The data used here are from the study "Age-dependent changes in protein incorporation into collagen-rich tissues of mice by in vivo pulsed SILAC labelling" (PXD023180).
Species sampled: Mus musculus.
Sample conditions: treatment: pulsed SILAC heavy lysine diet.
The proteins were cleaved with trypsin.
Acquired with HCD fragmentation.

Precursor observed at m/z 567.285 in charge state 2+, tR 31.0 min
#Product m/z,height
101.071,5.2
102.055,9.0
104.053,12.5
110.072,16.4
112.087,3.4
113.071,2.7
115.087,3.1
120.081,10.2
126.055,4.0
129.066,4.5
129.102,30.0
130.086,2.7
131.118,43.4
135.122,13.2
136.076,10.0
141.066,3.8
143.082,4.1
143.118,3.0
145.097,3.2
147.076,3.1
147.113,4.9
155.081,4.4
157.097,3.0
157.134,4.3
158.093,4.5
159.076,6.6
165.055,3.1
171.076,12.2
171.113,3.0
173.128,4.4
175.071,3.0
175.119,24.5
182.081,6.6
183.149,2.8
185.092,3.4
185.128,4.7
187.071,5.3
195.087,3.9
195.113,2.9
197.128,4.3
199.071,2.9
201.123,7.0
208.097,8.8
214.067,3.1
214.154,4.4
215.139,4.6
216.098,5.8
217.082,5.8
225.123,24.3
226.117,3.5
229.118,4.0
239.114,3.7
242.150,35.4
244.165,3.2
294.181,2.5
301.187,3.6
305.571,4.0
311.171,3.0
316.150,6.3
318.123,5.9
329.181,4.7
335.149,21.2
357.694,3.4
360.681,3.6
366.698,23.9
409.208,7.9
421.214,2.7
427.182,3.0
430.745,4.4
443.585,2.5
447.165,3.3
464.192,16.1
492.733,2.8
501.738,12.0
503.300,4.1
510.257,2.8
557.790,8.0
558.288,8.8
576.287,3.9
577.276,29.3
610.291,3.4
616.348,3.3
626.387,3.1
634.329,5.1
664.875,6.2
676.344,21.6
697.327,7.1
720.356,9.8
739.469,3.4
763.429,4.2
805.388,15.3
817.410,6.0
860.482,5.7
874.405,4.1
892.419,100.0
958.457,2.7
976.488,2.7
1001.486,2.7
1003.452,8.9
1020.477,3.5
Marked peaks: 175.119 y1; 335.149 y2; 464.192 y3; 577.276 y4; 676.344 y5; 805.388 y6; 892.419 y7; 1020.477 y8; 242.150 b2; 329.181 b3; 158.093 y1-NH3; 318.123 y2-NH3; 447.165 y3-NH3; 874.405 y7-H2O; 1003.452 y8-NH3; 501.738 y8-H2O^2; 225.123 b2-NH3; 311.171 b3-H2O; 214.154 a2; 301.187 a3; 199.071 SE-H2O internal; 201.123 EV-CO internal; 216.098 QS internal; 217.082 SE internal; 229.118 EV internal; 316.150 SEV internal; 101.071 Q immonium; 102.055 E immonium; 112.087 R-NH3 immonium
ID: LQSEVIEC(cam)R - 0.99
Modifications: carbamidomethylation on C8
Molecular formula: C46H80N14O17S
Matched intensity: 48%
Organism: Mus musculus
Observed mass: 1132.555 Da
Peptide ends: one end was not made by the enzyme
Residues the ladder does not order: none